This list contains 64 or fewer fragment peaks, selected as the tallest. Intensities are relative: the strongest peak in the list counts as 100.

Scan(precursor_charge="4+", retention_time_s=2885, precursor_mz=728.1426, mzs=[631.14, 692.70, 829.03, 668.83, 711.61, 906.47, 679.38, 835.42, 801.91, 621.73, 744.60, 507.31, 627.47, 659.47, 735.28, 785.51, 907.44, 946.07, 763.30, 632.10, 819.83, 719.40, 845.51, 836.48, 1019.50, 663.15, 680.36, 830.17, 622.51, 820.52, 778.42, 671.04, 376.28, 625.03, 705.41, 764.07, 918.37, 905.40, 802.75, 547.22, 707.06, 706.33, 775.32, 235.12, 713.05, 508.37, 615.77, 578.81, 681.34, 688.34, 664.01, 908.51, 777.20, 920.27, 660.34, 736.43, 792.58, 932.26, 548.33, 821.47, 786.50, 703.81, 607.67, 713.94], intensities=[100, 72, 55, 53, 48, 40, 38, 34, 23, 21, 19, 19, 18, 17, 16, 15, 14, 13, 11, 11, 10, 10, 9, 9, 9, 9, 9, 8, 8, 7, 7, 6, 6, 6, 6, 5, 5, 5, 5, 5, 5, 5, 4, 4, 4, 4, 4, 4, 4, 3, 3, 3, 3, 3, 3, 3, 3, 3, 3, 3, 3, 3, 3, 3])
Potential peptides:
- (tmt)-RPPMLTSSNQDLSPHIAGVGDMK(tmt) (confidence 0.99)
Intensity explained: 71%
Cleavages seen: 10 of 22
Protein: Mitochondrial nicotinamide adenine dinucleotide transporter SLC25A51 (Slc25a51, Q5HZI9)
Position in protein: 10-32
Measured neutral mass: 2908.541 Da
Order not fixed by the main ion series: R1-L12, G20-D21
Assignments: y1 at 376.28, y2 at 507.31, y2 iso1 at 508.37, y9^2 at 578.81, y10^2 or y16-18^3 at 627.47, b15^3 at 631.14, b16^3 at 668.83, y11^2 at 671.04, y4 at 679.38, y4 iso1 at 680.36, b17^3 at 692.70, b18^3 at 711.61, b19^3 at 744.60, y5 at 778.42, b21^3 at 801.91, b13-18^2 at 819.83, b13^2 at 829.03, y6 at 835.42, y6 iso1 at 836.48, b22^3 at 845.51, y7 at 906.47, y7 iso1 at 907.44, b15^2 at 946.07, y8 at 1019.50

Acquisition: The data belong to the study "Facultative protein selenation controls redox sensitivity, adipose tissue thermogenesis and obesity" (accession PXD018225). Sample from Mus musculus. Cleaved with trypsin. Run on LTQ Orbitrap Velos, fragmented with CID. The fragment scans are low resolution (about ±0.5 m/z).